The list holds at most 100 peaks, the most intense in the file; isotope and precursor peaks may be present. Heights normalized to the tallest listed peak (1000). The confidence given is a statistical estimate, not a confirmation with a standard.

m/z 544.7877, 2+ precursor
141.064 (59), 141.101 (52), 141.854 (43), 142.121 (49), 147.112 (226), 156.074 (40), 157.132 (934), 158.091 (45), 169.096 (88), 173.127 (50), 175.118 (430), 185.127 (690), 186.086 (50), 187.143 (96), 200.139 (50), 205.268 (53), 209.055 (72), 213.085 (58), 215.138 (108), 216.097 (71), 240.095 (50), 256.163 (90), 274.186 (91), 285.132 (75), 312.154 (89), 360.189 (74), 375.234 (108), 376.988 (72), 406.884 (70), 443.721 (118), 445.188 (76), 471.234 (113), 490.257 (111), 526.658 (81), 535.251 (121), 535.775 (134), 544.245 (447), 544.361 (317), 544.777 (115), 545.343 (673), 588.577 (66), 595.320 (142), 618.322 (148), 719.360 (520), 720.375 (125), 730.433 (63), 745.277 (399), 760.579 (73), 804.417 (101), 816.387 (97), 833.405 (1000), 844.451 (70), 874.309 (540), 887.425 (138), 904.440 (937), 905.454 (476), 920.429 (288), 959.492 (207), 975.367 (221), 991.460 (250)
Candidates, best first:
1. ALANTQDTVR | 0.99
Mass error: -1.2 ppm
Intensity explained: 48%
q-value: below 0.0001
Observed mass: 1087.561 Da
Termini: one end was not made by the enzyme
Order not fixed by the main ion series: A1-L2
Peak labels:
- 157.132: a2
- 158.091: y1-NH3
- 175.118: y1
- 185.127: b2
- 186.086: internal-AN
- 216.097: internal-NT
- 256.163: b3
- 274.186: y2
- 360.189: y6 2+
- 375.234: y3
- 443.721: y8-H2O 2+
- 490.257: y4
- 535.775: parent-H2O 2+
- 618.322: y5
- 719.360: y6
- 816.387: y7-NH3
- 833.405: y7
- 887.425: y8-NH3
- 904.440: y8

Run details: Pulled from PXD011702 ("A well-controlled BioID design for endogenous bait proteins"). Source organism: Homo sapiens. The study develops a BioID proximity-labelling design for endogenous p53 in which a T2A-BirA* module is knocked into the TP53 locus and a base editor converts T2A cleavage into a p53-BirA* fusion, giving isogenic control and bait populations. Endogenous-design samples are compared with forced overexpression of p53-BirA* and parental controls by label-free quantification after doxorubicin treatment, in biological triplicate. The sample: strain: HCT116; material: cells; treatment: doxorubicin and biotin; dose: doxorubicin 1 µM; biotin 50 µM; time: 24 h; medium: McCoy's 5A with dialyzed FBS; extract: streptavidin enrichment of biotinylated proteins. The proteins underwent trypsin digestion. The mass spectrometer was Q Exactive. Note that fragments of known charge are reported as if singly charged.